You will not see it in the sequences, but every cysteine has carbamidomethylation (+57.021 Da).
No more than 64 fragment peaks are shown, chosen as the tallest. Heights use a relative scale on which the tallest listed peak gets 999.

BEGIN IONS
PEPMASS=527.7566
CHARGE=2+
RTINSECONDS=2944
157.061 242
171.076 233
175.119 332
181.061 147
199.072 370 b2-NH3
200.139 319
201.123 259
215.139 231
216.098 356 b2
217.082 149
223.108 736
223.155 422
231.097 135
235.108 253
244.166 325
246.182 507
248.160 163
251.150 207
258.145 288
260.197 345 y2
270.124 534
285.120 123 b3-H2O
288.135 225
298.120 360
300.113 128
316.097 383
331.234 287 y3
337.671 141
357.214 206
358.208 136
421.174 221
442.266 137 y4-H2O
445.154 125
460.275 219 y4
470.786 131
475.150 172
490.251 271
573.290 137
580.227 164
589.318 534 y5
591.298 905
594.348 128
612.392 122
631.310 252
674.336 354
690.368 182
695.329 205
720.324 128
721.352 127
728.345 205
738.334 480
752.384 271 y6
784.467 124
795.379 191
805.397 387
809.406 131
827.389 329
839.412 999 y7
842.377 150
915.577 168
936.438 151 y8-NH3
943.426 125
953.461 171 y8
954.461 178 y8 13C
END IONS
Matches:
1) TNSYEEALK, probability 99%
Share of listed intensity explained: 24%
Protein: Uncharacterized protein (aq_1630, O67552)
Residues: 300-308
Organism: Aquifex aeolicus
Neutral mass: 1053.499 Da
Order not fixed by the main ion series: L8-K9

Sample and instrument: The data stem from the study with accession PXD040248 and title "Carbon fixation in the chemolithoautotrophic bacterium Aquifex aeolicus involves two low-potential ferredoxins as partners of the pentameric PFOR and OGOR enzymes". Source species: Aquifex aeolicus. Conditions of this sample: strain: VF5; material: cells; medium: SME mineral medium with thiosulfate under H2/CO2; time: late exponential phase; extract: total protein extract (5% SDS), S-Trap digestion. The protease here was trypsin. Peptides were fragmented with HCD and the spectra were recorded on Q Exactive.